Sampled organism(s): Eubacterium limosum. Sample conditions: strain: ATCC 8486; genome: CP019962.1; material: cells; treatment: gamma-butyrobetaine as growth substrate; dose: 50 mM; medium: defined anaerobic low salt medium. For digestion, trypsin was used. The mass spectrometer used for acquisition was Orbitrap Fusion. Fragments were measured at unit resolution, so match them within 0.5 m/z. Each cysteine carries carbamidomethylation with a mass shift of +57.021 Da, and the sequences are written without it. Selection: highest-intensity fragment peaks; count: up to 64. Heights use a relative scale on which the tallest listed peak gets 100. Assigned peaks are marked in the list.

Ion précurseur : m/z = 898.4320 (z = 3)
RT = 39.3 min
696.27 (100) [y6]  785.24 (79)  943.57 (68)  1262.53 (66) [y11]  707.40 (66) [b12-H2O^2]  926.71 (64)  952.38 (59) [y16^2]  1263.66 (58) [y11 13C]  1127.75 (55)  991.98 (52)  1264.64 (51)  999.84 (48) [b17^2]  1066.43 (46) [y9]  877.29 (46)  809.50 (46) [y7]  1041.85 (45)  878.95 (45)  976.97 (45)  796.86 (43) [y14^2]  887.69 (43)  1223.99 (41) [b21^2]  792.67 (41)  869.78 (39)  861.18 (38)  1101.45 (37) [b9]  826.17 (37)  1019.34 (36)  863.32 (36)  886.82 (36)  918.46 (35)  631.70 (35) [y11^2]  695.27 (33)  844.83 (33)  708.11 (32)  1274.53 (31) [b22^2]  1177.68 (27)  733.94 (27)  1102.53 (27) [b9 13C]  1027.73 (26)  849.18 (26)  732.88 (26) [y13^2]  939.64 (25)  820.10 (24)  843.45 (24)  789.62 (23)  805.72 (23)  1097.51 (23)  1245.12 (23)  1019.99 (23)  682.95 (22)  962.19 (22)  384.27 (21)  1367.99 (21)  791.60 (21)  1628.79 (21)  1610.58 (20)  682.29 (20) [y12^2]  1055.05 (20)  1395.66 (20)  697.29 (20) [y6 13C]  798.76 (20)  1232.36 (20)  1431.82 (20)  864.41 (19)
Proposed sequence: FAEQTDVFYQTTPVWALGDEFTK
Probability correct: 90%
Formula: C126H177N27O39
Calculated monoisotopic mass: 2692.2697 Da
Error: +1.7 ppm
Matched intensity: 33%
Backbone bonds with an ion: 10 of 22
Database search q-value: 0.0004
Neutral mass: 2692.274 Da
Order taken from the database: F1-V7, F8-Y9, P13-V14, W15-A16, G18-F21